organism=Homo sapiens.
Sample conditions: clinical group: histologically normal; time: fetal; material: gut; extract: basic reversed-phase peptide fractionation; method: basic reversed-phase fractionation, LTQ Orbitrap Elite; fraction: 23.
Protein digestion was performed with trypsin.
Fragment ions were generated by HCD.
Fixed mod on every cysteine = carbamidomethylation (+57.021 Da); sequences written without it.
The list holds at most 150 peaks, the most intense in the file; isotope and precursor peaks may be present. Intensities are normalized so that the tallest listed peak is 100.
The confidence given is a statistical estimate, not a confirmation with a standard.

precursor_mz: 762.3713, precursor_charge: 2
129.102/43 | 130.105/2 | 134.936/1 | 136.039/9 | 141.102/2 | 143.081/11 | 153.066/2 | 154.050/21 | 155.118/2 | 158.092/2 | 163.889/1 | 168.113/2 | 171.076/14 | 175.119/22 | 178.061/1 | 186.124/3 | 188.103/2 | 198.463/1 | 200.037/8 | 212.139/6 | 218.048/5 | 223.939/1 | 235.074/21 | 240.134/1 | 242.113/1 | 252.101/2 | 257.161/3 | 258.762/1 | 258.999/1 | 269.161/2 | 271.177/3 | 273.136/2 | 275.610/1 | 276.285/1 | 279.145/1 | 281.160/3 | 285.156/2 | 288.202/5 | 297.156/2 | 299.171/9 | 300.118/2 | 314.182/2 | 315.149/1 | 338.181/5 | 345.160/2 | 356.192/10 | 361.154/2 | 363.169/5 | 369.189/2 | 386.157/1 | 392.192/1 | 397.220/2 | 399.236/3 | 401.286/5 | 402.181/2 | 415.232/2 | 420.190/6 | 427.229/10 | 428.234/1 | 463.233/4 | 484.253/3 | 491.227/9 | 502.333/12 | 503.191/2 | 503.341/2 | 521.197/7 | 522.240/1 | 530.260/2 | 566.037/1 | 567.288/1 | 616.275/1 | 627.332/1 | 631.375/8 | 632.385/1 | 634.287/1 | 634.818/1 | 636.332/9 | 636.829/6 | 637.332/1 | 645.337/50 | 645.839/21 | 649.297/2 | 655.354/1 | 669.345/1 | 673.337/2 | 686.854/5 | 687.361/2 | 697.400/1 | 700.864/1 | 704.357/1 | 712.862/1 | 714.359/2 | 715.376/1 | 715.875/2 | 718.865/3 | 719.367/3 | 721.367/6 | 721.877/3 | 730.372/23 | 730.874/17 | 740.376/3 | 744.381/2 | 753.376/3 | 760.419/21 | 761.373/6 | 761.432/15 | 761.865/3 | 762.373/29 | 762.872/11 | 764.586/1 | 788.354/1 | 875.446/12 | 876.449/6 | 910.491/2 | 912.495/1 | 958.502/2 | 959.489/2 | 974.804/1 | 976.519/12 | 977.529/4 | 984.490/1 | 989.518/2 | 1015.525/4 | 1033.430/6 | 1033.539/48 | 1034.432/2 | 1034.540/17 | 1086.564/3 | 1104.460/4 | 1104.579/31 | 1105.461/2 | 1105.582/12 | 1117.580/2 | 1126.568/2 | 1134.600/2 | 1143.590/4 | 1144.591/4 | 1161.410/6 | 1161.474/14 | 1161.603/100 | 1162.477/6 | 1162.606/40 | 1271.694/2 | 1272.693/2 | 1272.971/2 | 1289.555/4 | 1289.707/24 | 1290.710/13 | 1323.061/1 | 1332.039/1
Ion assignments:
175.119 y1 +R
288.202 y2 +I
401.286 y3 +L
502.333 y4 +T
631.375 y5 +E
760.419 y6 +E
875.446 y7 +D
645.337 y12^2+
235.074 b2 +SM(ox)
363.169 b3 +K
420.190 b4 +G
491.227 b5 +A
649.297 b7 +GT
158.092 y1-NH3
271.177 y2-NH3
636.332 y12-H2O^2+
171.076 b2-CH4SO
299.171 b3-CH4SO
345.160 b3-H2O
356.192 b4-CH4SO
402.181 b4-H2O
427.229 b5-CH4SO
484.253 b6-CH4SO
503.191 b10-NH3^2+
392.192 a4
463.233 a5
730.372 precursor-CH4SO^2+
762.373 precursor^2+
257.161 internal KGA
314.182 internal KGAG
428.234 b5-CH4SO M+1
503.341 y4 M+1
636.829 y12-H2O^2+ M+1
637.332 y12-H2O^2+ M+2
645.839 y12^2+ M+1
730.874 precursor-CH4SO^2+ M+1
762.872 precursor^2+ M+1
876.449 y7 M+1
Candidates:
#1 SM(ox)KGAGTDEETLIR	0.99
Modifications: oxidation on M2; Mass error: -1.1 ppm; Explained intensity: 37%; Species: Homo sapiens; Neutral mass: 1522.728 Da; Order not shown by the fragments: S1-M2, G6-T7